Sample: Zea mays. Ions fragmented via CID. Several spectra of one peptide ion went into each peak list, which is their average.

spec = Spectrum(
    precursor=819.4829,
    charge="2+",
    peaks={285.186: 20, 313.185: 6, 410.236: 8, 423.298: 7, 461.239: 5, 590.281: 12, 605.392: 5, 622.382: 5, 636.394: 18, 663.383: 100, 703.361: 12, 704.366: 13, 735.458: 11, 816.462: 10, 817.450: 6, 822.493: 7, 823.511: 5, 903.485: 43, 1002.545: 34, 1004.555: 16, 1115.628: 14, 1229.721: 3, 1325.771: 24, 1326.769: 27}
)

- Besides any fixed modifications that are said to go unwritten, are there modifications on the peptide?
  No modification to report.

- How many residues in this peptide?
  17 residues.

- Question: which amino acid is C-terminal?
  Arginine [R].

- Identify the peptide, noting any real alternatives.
  AGALPLLVSLLETGGAR, 99%

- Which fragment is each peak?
  285.186 a4
313.185 b4
410.236 b5
423.298 internal PLLV
461.239 y5
590.281 y6
636.394 b7
663.383 y13^2
703.361 y7
735.458 b8
816.462 y8
822.493 b9
903.485 y9
1002.545 y10
1115.628 y11
1325.771 y13
1326.769 y13 isotope

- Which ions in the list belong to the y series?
  y5, y6, y7, y8, y9, y10, y11 and y13.

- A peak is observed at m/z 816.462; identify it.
  The ion y8 gives the peak at m/z 816.462; it corresponds to the last 8 residues (LLETGGAR), charge 1+.

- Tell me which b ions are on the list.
  b4, b5, b7, b8 and b9.

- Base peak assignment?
  Ion: y13^2. m/z: 663.383. Corresponds to the last 13 residues (PLLVSLLETGGAR), charge 2+.